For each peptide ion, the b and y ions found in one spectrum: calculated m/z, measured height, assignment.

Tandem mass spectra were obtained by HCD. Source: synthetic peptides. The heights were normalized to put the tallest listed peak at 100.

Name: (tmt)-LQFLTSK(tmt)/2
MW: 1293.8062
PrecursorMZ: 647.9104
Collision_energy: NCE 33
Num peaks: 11
343.254 100 b1+
376.276 48 y1+
463.308 37 y2+
471.313 85 b2+
564.355 76 y3+
618.381 55 b3+
677.440 57 y4+
731.465 38 b4+
824.508 69 y5+
832.513 29 b5+
952.567 92 y6+

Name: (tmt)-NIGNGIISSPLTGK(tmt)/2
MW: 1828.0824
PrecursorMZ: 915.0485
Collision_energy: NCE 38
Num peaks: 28
344.213 100 b1+
376.276 23 y1+
433.297 47 y2+
457.297 40 b2+
514.319 22 b3+
516.319 2 y8++
534.345 43 y3+
601.371 1 y10++
628.362 26 b4+
647.429 5 y4+
658.393 1 y11++
685.383 47 b5+
744.482 79 y5+
798.467 50 b6+
831.514 28 y6+
911.551 27 b7+
918.546 42 y7+
998.583 17 b8+
1031.630 23 y8+
1085.615 12 b9+
1144.714 4 y9+
1201.735 9 y10+
1295.752 4 b11+
1315.778 4 y11+
1372.800 11 y12+
1396.800 2 b12+
1453.821 1 b13+
1485.884 3 y13+

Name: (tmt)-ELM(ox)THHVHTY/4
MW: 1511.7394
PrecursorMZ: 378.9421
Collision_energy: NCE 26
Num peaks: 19
182.081 26 y1+
283.129 30 y2+
328.661 6 y5++
359.213 100 b1+
397.191 25 y6++
410.880 3 b8+++
420.188 13 y3+
429.223 11 b5++
444.562 6 b9+++
447.714 29 y7++
472.297 49 b2+
497.753 10 b6++
519.256 6 y4+
521.232 22 y8++
547.287 9 b7++
615.816 3 b8++
619.332 4 b3+
656.315 17 y5+
857.439 3 b5+

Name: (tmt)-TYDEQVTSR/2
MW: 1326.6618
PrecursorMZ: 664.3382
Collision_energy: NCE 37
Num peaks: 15
175.119 49 y1+
262.151 11 y2+
331.218 27 b1+
363.199 11 y3+
462.267 7 y4+
494.281 15 b2+
590.326 32 y5+
609.308 100 b3+
719.368 97 y6+
738.351 48 b4+
834.395 16 y7+
866.409 81 b5+
965.478 29 b6+
997.458 30 y8+
1066.525 11 b7+

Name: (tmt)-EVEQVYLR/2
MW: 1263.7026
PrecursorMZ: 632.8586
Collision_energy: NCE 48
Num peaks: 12
175.119 100 y1+
288.203 12 y2+
359.213 75 b1+
451.266 9 y3+
458.281 44 b2+
550.335 5 y4+
587.324 70 b3+
678.393 8 y5+
715.382 54 b4+
807.436 2 y6+
814.451 9 b5+
906.504 5 y7+

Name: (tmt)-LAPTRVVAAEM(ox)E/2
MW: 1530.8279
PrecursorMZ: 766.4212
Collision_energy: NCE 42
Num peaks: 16
148.060 20 y1+
295.096 9 y2+
343.254 84 b1+
414.291 100 b2+
434.284 9 b6++
483.819 8 b7++
511.344 6 b3+
519.337 20 b8++
554.856 26 b9++
612.392 19 b4+
619.377 47 b10++
768.493 7 b5+
966.630 6 b7+
1037.667 7 b8+
1108.704 5 b9+
1237.747 9 b10+

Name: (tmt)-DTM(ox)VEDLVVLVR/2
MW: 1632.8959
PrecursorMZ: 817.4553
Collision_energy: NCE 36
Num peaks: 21
175.119 73 y1+
274.187 10 y2+
345.197 59 b1+
387.271 11 y3+
446.245 26 b2+
486.340 8 y4+
585.408 7 y5+
593.280 9 b3+
692.349 6 b4+
698.492 100 y6+
813.519 23 y7+
821.391 5 b5+
936.418 35 b6+
942.562 20 y8+
1041.630 21 y9+
1049.502 20 b7+
1148.571 13 b8+
1247.639 8 b9+
1289.713 4 y11+
1360.723 2 b10+
1459.792 2 b11+

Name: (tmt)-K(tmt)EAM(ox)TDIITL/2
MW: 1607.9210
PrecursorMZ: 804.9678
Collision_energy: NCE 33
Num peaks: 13
233.150 12 y2+
346.234 1 y3+
518.299 2 b5++
575.813 100 b6++
587.428 2 b1+
632.355 81 b7++
675.392 4 y6+
688.897 61 b8++
739.420 16 b9++
787.508 1 b3+
1150.618 4 b6+
1263.702 4 b7+
1376.786 2 b8+

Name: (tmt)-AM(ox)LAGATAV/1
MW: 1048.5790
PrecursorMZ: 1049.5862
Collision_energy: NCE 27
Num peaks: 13
290.171 1 y3+
301.207 24 b1+
418.230 1 y5+
448.243 35 b2+
489.267 2 y6+
561.327 52 b3+
602.351 2 y7+
632.364 99 b4+
689.385 38 b5+
749.386 7 y8+
760.422 100 b6+
861.470 90 b7+
932.507 81 b8+

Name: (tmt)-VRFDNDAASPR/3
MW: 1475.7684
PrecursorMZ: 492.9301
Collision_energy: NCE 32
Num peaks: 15
175.119 15 y1+
243.174 10 b2++
272.172 10 y2+
359.204 15 y3+
374.221 75 b4++
430.241 30 y4+
431.243 10 b5++
488.756 100 b6++
501.278 65 y5+
524.275 20 b7++
559.793 30 b8++
603.309 40 b9++
616.305 10 y6+
651.836 10 b10++
730.348 40 y7+

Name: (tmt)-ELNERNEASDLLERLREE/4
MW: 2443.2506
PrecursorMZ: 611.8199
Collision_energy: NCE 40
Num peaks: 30
148.060 2 y1+
351.698 8 y5++
359.213 9 b1+
416.220 1 y6++
433.204 4 y3+
436.245 6 b5++
472.297 8 b2+
472.762 3 y7++
493.267 3 b6++
529.304 48 y8++
546.288 7 y4+
557.788 13 b7++
577.299 5 y14+++
586.340 10 b3+
586.817 2 y9++
593.307 6 b8++
630.333 6 y10++
633.664 2 b14+++
636.823 6 b9++
665.852 12 y11++
671.359 3 b15+++
694.336 100 b10++
696.022 5 y17+++
715.382 9 b4+
723.392 1 b16+++
730.373 4 y12++
750.878 10 b11++
787.394 7 y13++
807.420 3 b12++
871.942 2 b13++

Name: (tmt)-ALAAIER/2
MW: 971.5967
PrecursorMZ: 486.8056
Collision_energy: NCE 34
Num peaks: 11
175.119 100 y1+
301.207 25 b1+
304.162 4 y2+
414.291 19 b2+
417.246 3 y3+
485.328 37 b3+
488.283 7 y4+
556.366 91 b4+
669.450 36 b5+
672.404 15 y6+
798.492 24 b6+

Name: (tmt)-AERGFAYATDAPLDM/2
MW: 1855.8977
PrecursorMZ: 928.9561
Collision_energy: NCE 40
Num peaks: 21
150.058 5 y1+
265.085 8 y2+
301.207 5 b1+
378.169 2 y3+
430.250 6 b2+
475.222 7 y4+
512.774 11 b7++
546.259 1 y5+
548.293 10 b8++
586.351 5 b3+
598.817 9 b9++
656.330 100 b10++
691.849 10 b11++
740.375 3 b12++
790.441 2 b5+
861.478 4 b6+
1024.541 3 b7+
1095.578 2 b8+
1196.626 1 b9+
1311.653 24 b10+
1382.690 1 b11+

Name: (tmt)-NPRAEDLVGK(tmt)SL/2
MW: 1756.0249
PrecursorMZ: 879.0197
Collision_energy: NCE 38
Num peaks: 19
344.213 57 b1+
456.740 5 b6++
576.392 10 y3+
597.367 10 b3+
633.413 39 y4+
707.417 26 y11++
732.482 18 y5+
769.956 31 b10++
797.447 20 b5+
813.472 15 b11++
845.566 65 y6+
912.474 100 b6+
960.593 9 y7+
1025.558 7 b7+
1089.635 4 y8+
1124.626 7 b8+
1160.672 11 y9+
1181.648 9 b9+
1413.826 5 y11+